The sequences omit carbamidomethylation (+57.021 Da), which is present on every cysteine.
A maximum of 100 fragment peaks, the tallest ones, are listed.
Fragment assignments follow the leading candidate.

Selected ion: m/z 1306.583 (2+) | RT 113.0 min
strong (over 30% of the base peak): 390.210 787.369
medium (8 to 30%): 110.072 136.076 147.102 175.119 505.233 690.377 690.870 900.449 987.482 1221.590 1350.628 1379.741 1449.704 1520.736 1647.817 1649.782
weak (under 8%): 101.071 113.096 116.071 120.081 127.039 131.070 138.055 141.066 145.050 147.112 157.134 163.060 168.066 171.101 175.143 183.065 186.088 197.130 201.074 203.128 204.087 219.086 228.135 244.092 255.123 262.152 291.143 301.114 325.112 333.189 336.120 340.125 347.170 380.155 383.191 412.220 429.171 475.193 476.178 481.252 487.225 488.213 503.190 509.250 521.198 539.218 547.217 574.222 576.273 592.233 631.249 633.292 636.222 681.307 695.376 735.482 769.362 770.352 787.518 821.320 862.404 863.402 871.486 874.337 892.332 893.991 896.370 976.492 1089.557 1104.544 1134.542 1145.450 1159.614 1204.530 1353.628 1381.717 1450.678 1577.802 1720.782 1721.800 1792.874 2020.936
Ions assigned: 175.119 = y1 +R, 262.152 = y2 +S, 333.189 = y3 +A, 390.210 = y4 +G, 505.233 = y5 +N(deam), 576.273 = y6 +A, 633.292 = y7 +G, 787.369 = y9 +PG, 900.449 = y10 +L, 987.482 = y11 +S, 1134.542 = y12 +F, 1221.590 = y13 +S, 1350.628 = y14 +E, 1449.704 = y15 +V, 1520.736 = y16 +A, 1649.782 = y17 +E, 1720.782 = y18 +A, 2020.936 = y22, 186.088 = b3 +GGA, 521.198 = b6 +YGD, 592.233 = b7 +A, 821.320 = b10 +GGD, 892.332 = b11 +A, 487.225 = y5-H2O, 488.213 = y5-NH3, 769.362 = y9-H2O, 770.352 = y9-NH3, 503.190 = b6-H2O, 574.222 = b7-H2O, 631.249 = b8-H2O, 874.337 = b11-H2O, 1145.450 = b14-H2O, 244.092 = internal-GDA, 301.114 = internal-GDAG, 336.120 = internal-YGD, 120.081 = imm F, 136.076 = imm Y, 1721.800 = y18 13C
Call: GGAYGDAGGDAAEAVESFSLPGGAN(deam)GASR
How sure: 0.99
Alternative assignments: none close
Calculated mass: 2611.1423 Da
Explained intensity: 60%
Backbone bonds with an ion: 21 of 28
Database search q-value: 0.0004
Species: Chlamydomonas reinhardtii

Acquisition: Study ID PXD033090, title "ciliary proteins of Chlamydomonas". Organism(s): Chlamydomonas reinhardtii. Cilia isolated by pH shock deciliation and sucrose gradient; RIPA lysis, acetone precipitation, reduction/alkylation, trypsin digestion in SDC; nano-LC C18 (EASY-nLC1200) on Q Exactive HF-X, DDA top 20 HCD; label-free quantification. Sample conditions: strain: 21gr (CC-1690, mt+); genotype: wild type; material: cilia. The enzyme used for digestion was trypsin. Fragmentation type: HCD.